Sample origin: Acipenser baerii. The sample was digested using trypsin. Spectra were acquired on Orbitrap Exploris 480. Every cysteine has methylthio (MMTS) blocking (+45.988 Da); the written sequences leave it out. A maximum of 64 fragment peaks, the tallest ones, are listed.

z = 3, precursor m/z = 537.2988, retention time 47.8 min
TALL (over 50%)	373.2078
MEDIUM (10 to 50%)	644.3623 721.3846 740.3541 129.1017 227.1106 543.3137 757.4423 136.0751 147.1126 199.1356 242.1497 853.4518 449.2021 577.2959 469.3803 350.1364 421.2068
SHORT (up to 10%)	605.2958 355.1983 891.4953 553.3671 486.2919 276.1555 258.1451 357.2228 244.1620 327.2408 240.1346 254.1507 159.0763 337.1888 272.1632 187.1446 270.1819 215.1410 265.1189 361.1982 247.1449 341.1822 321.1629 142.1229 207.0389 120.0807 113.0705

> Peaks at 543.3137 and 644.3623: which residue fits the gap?
Peak-to-peak difference 101.0486; matches threonine (T), residue mass 101.0477.

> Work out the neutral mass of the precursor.
1608.875 Da, the result of (m/z minus 1.00728) times 3.

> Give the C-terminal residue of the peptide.
Residue: lysine (K).

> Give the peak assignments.
- y1+ +K, 147.11
- y2+ +E, 276.16
- y3+ +P, 373.21
- y4+ +L, 486.29
- y5+ +G, 543.31
- y5++, 272.16
- y6+ +T, 644.36
- y7+ +L, 757.44
- b6+, 740.35
- b7+ +I, 853.45
- y1-H2O+, 129.10
- y2-H2O+, 258.15
- y3-H2O+, 355.20
- internal TG, 159.08
- internal LT-CO, 187.14
- internal LT, 215.14
- internal GVI, 270.18
- internal YEG, 350.14
- internal KYE, 421.21
- internal YEGV, 449.20
- Y immonium, 136.08

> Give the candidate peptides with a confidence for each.
YKYEGVILTGLPEK
Estimated confidence: 0.99

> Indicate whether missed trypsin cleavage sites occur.
After K2; 1 in total.

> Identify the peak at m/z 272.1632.
Ion: y5++. m/z: 272.1632. Corresponds to the last 5 residues (GLPEK), charge 2+.

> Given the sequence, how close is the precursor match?
m/z (calc) = 537.2994; error = -1.1 ppm.

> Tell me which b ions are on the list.
b6 and b7.